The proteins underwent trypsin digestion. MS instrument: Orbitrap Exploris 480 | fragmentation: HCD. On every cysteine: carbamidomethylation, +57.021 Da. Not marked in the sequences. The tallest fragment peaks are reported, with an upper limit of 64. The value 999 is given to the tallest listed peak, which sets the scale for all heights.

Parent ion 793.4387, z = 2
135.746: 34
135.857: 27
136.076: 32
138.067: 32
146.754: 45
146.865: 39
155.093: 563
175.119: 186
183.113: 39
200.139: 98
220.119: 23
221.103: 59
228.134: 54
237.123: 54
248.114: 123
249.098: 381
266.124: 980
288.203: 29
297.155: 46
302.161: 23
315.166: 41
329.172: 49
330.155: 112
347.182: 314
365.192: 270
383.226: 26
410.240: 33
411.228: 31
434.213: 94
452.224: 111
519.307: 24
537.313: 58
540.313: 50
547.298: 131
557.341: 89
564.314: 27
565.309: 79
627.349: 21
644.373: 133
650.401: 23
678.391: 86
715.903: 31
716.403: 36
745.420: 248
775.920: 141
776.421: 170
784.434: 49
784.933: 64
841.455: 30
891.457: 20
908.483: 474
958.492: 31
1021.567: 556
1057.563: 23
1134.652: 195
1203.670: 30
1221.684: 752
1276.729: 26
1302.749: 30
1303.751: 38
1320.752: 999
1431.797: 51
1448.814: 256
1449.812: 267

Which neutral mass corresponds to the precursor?
Applying (m/z − 1.00728) × 2 yields 1584.863 Da.

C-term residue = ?
Arginine (R)

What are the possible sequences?
  HQVSILYTSPTAIR (prob. 0.99)

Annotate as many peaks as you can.
y1 (175.12) | y2 (288.20) | y5 (557.34) | y6 (644.37) | y7 (745.42) | y8 (908.48) | y9 (1021.57) | y10 (1134.65) | y11 (1221.68) | y12 (1320.75) | y13 (1448.81) | b2 (266.12) | b3 (365.19) | b4 (452.22) | b5 (565.31) | b6 (678.39) | b7 (841.46) | y5-NH3 (540.31) | y6-NH3 (627.35) | y8-NH3 (891.46) | y11-H2O (1203.67) | y12-H2O (1302.75) | y13-H2O(2+) (715.90) | b2-H2O (248.11) | b2-NH3 (249.10) | b3-H2O (347.18) | b4-H2O (434.21) | b5-H2O (547.30) | a5 (537.31) | a6 (650.40) | precursor-H2O(2+) (784.43) | precursor-NH3(2+) (784.93) | QV-CO internal (200.14) | QV internal (228.13) | QVS-H2O internal (297.16) | QVS internal (315.17) | PTAI internal (383.23) | imm(Y) (136.08) | y13-H2O(2+) iso1 (716.40) | y12-H2O iso1 (1303.75) | y13 iso1 (1449.81)

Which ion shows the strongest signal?
Peak at m/z 1320.752, assigned y12: the last 12 residues (VSILYTSPTAIR), charge 1+.

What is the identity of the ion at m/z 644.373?
You are looking at y6 at m/z 644.373, which corresponds to the last 6 residues (SPTAIR), charge 1+.

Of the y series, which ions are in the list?
y1, y2, y5, y6, y7, y8, y9, y10, y11, y12 and y13.

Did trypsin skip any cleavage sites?
No, none.